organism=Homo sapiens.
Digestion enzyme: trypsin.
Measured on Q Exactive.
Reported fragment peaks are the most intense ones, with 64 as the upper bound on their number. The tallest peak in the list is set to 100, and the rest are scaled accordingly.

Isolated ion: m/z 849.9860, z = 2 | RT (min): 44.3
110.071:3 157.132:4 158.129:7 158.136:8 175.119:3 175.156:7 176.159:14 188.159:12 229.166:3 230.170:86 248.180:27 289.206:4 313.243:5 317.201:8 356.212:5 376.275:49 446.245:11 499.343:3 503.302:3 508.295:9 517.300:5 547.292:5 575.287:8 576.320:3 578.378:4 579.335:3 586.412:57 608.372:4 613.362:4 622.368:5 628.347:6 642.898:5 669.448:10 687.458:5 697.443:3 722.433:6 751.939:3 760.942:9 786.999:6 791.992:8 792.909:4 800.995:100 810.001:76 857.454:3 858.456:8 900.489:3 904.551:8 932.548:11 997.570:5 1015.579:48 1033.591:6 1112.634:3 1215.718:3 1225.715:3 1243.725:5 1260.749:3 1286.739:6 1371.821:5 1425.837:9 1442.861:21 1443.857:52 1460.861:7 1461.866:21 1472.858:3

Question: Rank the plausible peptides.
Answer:
  [TMT6plex]-SEEK[TMT6plex]T[Phospho]PIK[TMT6plex]	99%

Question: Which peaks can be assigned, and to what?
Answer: 230.170 is intact tag, 289.206 is a1+, 317.201 is b1+, 376.275 is y1+, 446.245 is b2+, 508.295 is b5-H3PO4++, 547.292 is a3+, 575.287 is b3+, 578.378 is y6-H3PO4++, 586.412 is y3+, 613.362 is b7-H3PO4++, 642.898 is y7-H3PO4++, 669.448 is y4-H3PO4+, 800.995 is precursor-H3PO4++, 904.551 is a4+, 932.548 is b4+, 1015.579 is b5-H3PO4+, 1112.634 is b6-H3PO4+, 1225.715 is b7-H3PO4+

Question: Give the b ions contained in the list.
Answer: b1, b2, b3 and b4.

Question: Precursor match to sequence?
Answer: Error in ppm: +0.1 (calculated m/z 849.9859).